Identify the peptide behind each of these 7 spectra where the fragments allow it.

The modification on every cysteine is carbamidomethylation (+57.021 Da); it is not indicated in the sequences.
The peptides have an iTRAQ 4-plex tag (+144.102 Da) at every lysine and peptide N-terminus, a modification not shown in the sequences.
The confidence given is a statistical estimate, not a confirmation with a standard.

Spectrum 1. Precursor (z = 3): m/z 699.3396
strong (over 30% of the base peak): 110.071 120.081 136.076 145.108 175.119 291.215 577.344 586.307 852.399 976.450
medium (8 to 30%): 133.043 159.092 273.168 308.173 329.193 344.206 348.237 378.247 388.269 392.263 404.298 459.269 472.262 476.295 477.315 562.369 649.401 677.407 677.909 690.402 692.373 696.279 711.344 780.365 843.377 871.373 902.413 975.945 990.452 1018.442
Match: STYGTGCFLLCN[+0.9840]TGQK, probability 0.98
Chemical formula: C84[13C]6H142N22[15N]2O29S2 | Precursor mass error: +0.6 ppm | Matched intensity: 47% | Organism: Mus musculus
Fragment matches: y1 = 291.22, y3 = 476.30, y4 = 577.34, y5 = 692.37, y6 = 852.40, b6 = 711.34, b7 = 871.37, b8 = 1018.44, y3-NH3 = 459.27, a7 = 843.38, a8 = 990.45, imm. F = 120.08, imm. C(cam) = 133.04, imm. Y = 136.08, cleaved tag = 145.11

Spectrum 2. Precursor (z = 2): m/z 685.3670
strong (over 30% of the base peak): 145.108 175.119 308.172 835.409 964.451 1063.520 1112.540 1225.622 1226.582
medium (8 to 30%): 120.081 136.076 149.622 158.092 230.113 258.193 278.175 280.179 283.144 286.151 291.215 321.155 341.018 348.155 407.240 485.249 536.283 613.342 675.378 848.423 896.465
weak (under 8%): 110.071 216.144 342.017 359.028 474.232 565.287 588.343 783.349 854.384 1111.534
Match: ISEQTYQLSR selected as M+1, probability 0.40; alternatively LGSASQAGPPGGAR, probability 0.15
The fragments do not clearly separate these candidates.
Fragment matches (first sequence): y1 = 175.12, y9 = 1111.53, b1 = 258.19, y1-NH3 = 158.09, b6-H2O = 848.42, imm. Y = 136.08, cleaved tag = 145.11, y9 M+1 = 1112.54

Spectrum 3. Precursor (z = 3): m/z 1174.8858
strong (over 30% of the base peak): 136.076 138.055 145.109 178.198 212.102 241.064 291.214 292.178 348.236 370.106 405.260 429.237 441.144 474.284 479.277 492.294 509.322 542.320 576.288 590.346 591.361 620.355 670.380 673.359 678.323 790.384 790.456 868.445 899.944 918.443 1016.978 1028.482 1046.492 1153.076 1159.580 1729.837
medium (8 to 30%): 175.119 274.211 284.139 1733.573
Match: HFIQDTCLYECSPNLGPWIQQVDQSWR selected as M+1, probability 0.40; alternatively HFIQDTCLYECSPNLGPWIQ[+0.9840]QVDQSWR, probability 0.35; alternatively HFIQDTCLYECSPNLGPWIQQ[+0.9840]VDQSWR, probability 0.05
Either deamidation, or the instrument picked a heavier isotope.
Organism: Mus musculus
Fragment matches (first sequence): y1 = 175.12, y4 = 576.29, y6 = 790.38, y7 = 918.44, b2 = 429.24, b3 = 542.32, b4 = 670.38, b7 = 1046.49, b6-H2O = 868.45, b7-H2O = 1028.48, imm. Y = 136.08, cleaved tag = 145.11

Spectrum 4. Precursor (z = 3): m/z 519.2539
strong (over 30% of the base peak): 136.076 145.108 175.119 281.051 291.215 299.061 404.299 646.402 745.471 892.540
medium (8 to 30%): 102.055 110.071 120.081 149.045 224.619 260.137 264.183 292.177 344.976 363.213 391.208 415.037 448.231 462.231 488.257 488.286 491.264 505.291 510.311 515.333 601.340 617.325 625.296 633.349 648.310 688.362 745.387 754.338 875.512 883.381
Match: ETSYEEALANQR selected as M+1, probability 0.99
Chemical formula: C62[13C]3H103N18[15N]O25 | Matched intensity: 23% | Organism: Mus musculus
Fragment matches: y1 = 175.12, y4 = 488.26, y5 = 601.34, b3 = 462.23, b4 = 625.30, b5 = 754.34, b6 = 883.38, imm. E = 102.06, imm. Y = 136.08, cleaved tag = 145.11

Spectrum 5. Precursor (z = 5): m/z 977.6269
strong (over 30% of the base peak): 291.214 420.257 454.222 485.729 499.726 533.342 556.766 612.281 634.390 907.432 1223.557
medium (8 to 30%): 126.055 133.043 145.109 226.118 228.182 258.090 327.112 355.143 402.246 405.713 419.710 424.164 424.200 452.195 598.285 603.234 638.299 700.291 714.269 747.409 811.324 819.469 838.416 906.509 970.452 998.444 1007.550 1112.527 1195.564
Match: KCTCCPQPPPCCAQPTCCSSEN[+0.9840]KTESDSDTSGQTLEK selected as M+1, probability 0.60; alternatively KCTCCPQPPPCCAQPTCCSSENKTESDSDTSGQTLEK selected as M+2, probability 0.15; alternatively KCTCCPQPPPCCAQ[+0.9840]PTCCSSENKTESDSDTSGQTLEK selected as M+1, probability 0.10
Either deamidation, or the instrument picked a heavier isotope.
Organism: Mus musculus
Fragment matches (first sequence): y1 = 291.21, y2 = 420.26, y3 = 533.34, y4 = 634.39, y6 = 819.47, y7 = 906.51, y8 = 1007.55, b4 = 838.42, b4^2 = 419.71, b5 = 998.44, b5^2 = 499.73, b7 = 1223.56, b7^2 = 612.28, y2-H2O = 402.25, a5 = 970.45, a7 = 1195.56, int. PQ = 226.12, int. CP = 258.09, int. PPC = 355.14, int. PPPC = 452.20, int. PPCCAQ = 714.27, imm. C(cam) = 133.04, cleaved tag = 145.11

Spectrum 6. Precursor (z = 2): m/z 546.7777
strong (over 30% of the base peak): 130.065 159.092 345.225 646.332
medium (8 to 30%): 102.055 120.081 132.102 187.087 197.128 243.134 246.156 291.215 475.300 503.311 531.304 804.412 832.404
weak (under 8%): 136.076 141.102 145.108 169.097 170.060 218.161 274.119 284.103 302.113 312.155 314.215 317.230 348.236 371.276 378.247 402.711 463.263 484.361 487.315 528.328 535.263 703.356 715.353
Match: TVWDWEL, probability 0.98
Chemical formula: C50[13C]3H73N10[15N]O14 | Precursor mass error: -0.1 ppm | Matched intensity: 63% | Organism: Mus musculus | Peptide ends: one end was not made by the enzyme
Fragment matches: y1 = 132.10, b1 = 246.16, b2 = 345.23, b3 = 531.30, b4 = 646.33, b5 = 832.40, y2-H2O = 243.13, a1 = 218.16, a2 = 317.23, a3 = 503.31, a5 = 804.41, int. WD-CO = 274.12, int. WD = 302.11, imm. E = 102.06, imm. W = 159.09, cleaved tag = 145.11

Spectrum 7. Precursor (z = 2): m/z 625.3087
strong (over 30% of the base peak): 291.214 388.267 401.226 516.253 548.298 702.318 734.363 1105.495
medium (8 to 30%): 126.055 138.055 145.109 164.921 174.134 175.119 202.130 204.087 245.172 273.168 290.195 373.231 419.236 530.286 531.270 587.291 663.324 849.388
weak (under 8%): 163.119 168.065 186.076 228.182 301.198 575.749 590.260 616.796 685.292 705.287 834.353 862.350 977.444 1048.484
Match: GAQN[+0.9840]ADCPK, probability 0.99
Chemical formula: C45[13C]6H84N14[15N]2O18S | Precursor mass error: +1.3 ppm | Matched intensity: 79% | Organism: Mus musculus
Fragment matches: y1 = 291.21, y2 = 388.27, y3 = 548.30, y4 = 663.32, y5 = 734.36, y6 = 849.39, y7 = 977.44, y8 = 1048.48, b1 = 202.13, b2 = 273.17, b3 = 401.23, b4 = 516.25, b5 = 587.29, b6 = 702.32, b7 = 862.35, y3-H2O = 530.29, y3-NH3 = 531.27, b6-NH3 = 685.29, a1 = 174.13, a2 = 245.17, a3 = 373.23, a7 = 834.35, prec-NH3^2 = 616.80, cleaved tag = 145.11

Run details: Sample species: Mus musculus. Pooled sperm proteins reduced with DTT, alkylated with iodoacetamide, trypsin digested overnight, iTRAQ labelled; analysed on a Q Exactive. Sample details: material: sperm; itraq mix: Cmtm4 knockout and wild type. The proteins underwent trypsin digestion. Mass spectrometer: Q Exactive.